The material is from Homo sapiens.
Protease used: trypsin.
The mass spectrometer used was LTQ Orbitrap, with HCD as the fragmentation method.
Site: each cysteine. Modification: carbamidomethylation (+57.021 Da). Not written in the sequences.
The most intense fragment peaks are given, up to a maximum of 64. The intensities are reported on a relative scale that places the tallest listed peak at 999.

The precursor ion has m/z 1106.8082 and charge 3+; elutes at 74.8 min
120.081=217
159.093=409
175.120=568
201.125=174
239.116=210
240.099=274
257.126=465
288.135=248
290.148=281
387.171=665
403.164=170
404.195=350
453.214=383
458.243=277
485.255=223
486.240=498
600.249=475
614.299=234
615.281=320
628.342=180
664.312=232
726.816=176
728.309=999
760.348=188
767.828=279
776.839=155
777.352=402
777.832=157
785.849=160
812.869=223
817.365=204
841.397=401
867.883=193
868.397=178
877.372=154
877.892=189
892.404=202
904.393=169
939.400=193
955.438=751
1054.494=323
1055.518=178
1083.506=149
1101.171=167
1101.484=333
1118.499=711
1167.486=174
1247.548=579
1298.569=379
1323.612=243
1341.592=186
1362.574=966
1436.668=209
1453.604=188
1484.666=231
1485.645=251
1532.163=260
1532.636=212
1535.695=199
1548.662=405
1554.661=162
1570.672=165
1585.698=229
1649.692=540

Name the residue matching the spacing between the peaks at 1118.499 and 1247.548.
Here the gap is 129.049, a match for glutamate (E) with its residue mass of 129.043.

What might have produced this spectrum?
QQFVEYDKNSDDTVTWDEYNIQM(ox)YDR (0.99)

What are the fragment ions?
120.08: Imm-F, 159.09: Imm-W, 175.12: y1, 201.13: internal-TV, 239.12: b2-H2O, 240.10: b2-NH3, 257.13: b2, 288.14: internal-TW, 290.15: y2, 387.17: b3-NH3, 403.16: internal-TWD, 404.20: b3, 453.21: y3, 485.26: b4-H2O, 486.24: b4-NH3, 600.25: y4, 614.30: b5-H2O, 615.28: b5-NH3, 664.31: y5-CH4SO, 726.82: b12-NH3++, 728.31: y5, 776.84: b13-H2O++, 777.35: b6-H2O, 785.85: b13++, 841.40: y6, 892.40: b7-H2O, 955.44: y7, 1101.48: y8-NH3, 1118.50: y8, 1247.55: y9, 1298.57: y10-CH4SO, 1362.57: y10, 1548.66: y11, 1570.67: b13, 1585.70: y12-CH4SO, 1649.69: y12

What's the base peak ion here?
m/z 728.309 is identified as y5, representing the last 5 residues (QMYDR), charge 1+.

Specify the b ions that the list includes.
b2, b3 and b13.

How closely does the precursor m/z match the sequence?
A theoretical m/z of 1106.8104 puts the error at -2.0 ppm.